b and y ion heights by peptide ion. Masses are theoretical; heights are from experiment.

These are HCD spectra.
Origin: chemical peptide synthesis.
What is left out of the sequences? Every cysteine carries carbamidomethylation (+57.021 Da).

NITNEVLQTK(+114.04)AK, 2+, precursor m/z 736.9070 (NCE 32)
147.113 21 y1
218.150 11 y2
228.134 57 b2
329.182 21 b3
460.288 20 y3
561.336 47 y4
572.267 17 b5
623.344 13 y10^2
689.394 44 y5
802.478 100 y6
901.547 60 y7
1030.589 31 y8
1144.632 49 y9
1245.680 96 y10

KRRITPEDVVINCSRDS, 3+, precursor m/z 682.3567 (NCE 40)
106.050 3 y1
221.156 7 b3^2
377.178 2 y3
441.269 10 b7^2
464.210 7 y4
498.783 100 b8^2
548.317 16 b9^2
597.851 18 b10^2
624.241 10 y5
654.393 5 b11^2
711.415 6 b12^2
738.284 30 y6
851.368 33 y7
950.436 17 y8
1049.504 15 y9
1164.531 4 y10

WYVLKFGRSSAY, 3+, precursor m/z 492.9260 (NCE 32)
182.081 91 y1
350.150 23 b2
394.190 7 y7^2
449.218 10 b3
458.238 44 y8^2
514.780 42 y9^2
562.302 2 b4
564.314 40 y10^2
569.314 3 b9^2
583.283 3 y5
612.830 4 b10^2
640.305 56 y6
645.846 85 y11^2
648.348 3 b11^2
690.397 2 b5
787.373 100 y7
915.468 30 y8
1028.552 20 y9

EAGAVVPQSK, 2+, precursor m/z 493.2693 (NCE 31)
201.087 6 b2
234.145 7 y2
258.108 5 b3
329.146 4 b4
362.203 3 y3
428.214 2 b5
459.256 100 y4
558.325 37 y5
657.393 19 y6
728.430 3 y7
785.452 16 y8
856.489 1 y9

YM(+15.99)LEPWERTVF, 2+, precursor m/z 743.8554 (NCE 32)
166.086 14 y1
311.106 48 b2
424.190 21 b3
522.303 7 y4
553.233 8 b4
611.782 5 b9^2
837.425 4 y6
934.478 100 y7
1063.521 13 y8
1176.605 27 y9

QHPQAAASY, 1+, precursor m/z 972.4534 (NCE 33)
266.125 22 b2
269.113 4 y2
340.150 4 y3
363.178 10 b3
482.225 6 y5
491.236 9 b4
562.273 9 b5
610.283 3 y6
633.310 10 b6
704.347 8 b7
707.336 100 y7
791.379 6 b8
844.395 3 y8

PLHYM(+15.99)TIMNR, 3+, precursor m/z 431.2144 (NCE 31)
175.119 22 y1
211.144 3 b2
256.137 6 b4^2
289.162 18 y2
329.655 14 b5^2
348.203 34 b3
380.178 4 b6^2
420.202 100 y3
511.266 18 b4
533.286 31 y4
541.250 6 y8^2
597.792 5 y9^2
634.334 30 y5
658.302 9 b5
759.349 9 b6
781.370 4 y6
944.433 6 y7

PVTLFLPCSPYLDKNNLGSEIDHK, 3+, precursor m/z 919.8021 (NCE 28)
147.113 11 y1
197.128 59 b2
284.172 74 y2
298.176 89 b3
399.199 15 y3
411.260 41 b4
512.283 11 y4
558.329 52 b5
671.413 26 b6
741.881 11 y13^2
785.379 22 y7
871.939 22 y15^2
873.450 11 b15^2
898.463 11 y8
915.455 15 y16^2
995.470 15 y17^2
1043.997 100 y18^2
1100.539 37 y19^2
1126.549 15 y10
1174.073 19 y20^2
1230.615 11 y21^2
1254.644 15 y11
1482.755 11 y13

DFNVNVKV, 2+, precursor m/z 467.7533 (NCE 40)
118.086 13 y1
246.181 100 y2
263.103 30 b2
345.250 17 y3
377.146 18 b3
459.293 26 y4
476.214 5 b4
558.361 13 y5
672.404 22 y6